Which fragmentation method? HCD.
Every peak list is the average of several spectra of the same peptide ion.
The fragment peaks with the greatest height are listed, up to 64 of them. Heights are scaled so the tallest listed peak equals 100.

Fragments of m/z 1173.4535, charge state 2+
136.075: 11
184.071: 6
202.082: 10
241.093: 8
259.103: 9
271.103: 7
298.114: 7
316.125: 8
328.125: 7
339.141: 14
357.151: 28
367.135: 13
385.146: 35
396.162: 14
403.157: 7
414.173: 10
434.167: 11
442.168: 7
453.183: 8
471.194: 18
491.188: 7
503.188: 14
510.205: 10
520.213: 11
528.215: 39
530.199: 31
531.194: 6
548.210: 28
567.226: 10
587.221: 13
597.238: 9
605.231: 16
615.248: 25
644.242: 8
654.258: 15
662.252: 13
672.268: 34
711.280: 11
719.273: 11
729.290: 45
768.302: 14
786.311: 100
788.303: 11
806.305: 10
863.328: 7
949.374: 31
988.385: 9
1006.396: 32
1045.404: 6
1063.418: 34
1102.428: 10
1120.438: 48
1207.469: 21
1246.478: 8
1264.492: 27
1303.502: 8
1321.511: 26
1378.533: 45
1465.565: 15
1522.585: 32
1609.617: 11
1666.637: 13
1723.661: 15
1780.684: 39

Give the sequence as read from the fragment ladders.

Precursor neutral mass is 2344.892 Da (m/z 1173.4535, charge state 2+).

y series, reading in from the C-terminus, initial value water plus a proton (19.018):
y ion 357.151: +338.133 = a gap of unknown composition
y ion 414.173: +57.022 = G
y ion 471.194: +57.021 = G
y ion 528.215: +57.021 = G
y ion 615.248: +87.033 = S
y ion 672.268: +57.020 = G
y ion 729.290: +57.022 = G
y ion 786.311: +57.021 = G
y ion 949.374: +163.063 = Y
y ion 1006.396: +57.022 = G
y ion 1063.418: +57.022 = G
y ion 1120.438: +57.020 = G
y ion 1207.469: +87.031 = S
y ion 1264.492: +57.023 = G
y ion 1321.511: +57.019 = G
y ion 1378.533: +57.022 = G
y ion 1465.565: +87.032 = S
y ion 1522.585: +57.020 = G
y ion 1609.617: +87.032 = S
y ion 1666.637: +57.020 = G
y ion 1723.661: +57.024 = G
y ion 1780.684: +57.023 = G
The whole peptide (MH+) lies 565.22 above the last y ion, matching a gap of unknown composition

b series, read from the N-terminus, starting from a proton (1.007):
b ion 202.082: +201.075 = a gap (could be N + S, in either order)
b ion 259.103: +57.021 = G
b ion 316.125: +57.022 = G
b ion 403.157: +87.032 = S

b 403.157 plus y 1780.684 differs from the neutral mass plus two protons by 163.07 = Y

Partial sequence: [gap 201.075]GGSYGGGSGSGGGSGGGYGGGSGGG[gap 338.133].

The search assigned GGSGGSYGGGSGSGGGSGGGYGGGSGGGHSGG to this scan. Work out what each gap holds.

Gap 201.075 -> GGS (201.075)
Gap 338.133 -> HSGG (338.134)
Whole peptide: calculated 2344.893 Da, measured 2344.892.

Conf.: confident, 99%
Annotated peaks: 786.31 y11, 1120.44 y15, 729.29 y10, 1378.53 y19, 528.22 y7, 1780.68 y25, 385.15 b6-H2O, 672.27 y9, 1063.42 y14, 1006.40 y13, 1522.59 y21, 949.37 y12, 357.15 y4, 548.21 b7-H2O, 1264.49 y17, 1321.51 y18, 615.25 y8, 1207.47 y16, 471.19 y6, 605.23 b8-H2O, 1723.66 y24, 654.26 y9-H2O, 1465.57 y20, 396.16 y5-H2O, 768.30 y11-H2O, 339.14 y4-H2O, 662.25 b9-H2O, 1666.64 y23, 719.27 b10-H2O, 711.28 y10-H2O, 136.08 imm Y, 1609.62 y22, 414.17 y5, 806.31 b11-H2O, 1102.43 y15-H2O, 202.08 b3, 510.21 y7-H2O, 259.10 b4, 988.39 y13-H2O, 597.24 y8-H2O, 241.09 b4-H2O, 316.13 b5, 453.18 y6-H2O, 1303.50 y18-H2O, 1246.48 y17-H2O, 298.11 b5-H2O, 863.33 b12-H2O, 403.16 b6, 184.07 b3-H2O, 1045.40 y14-H2O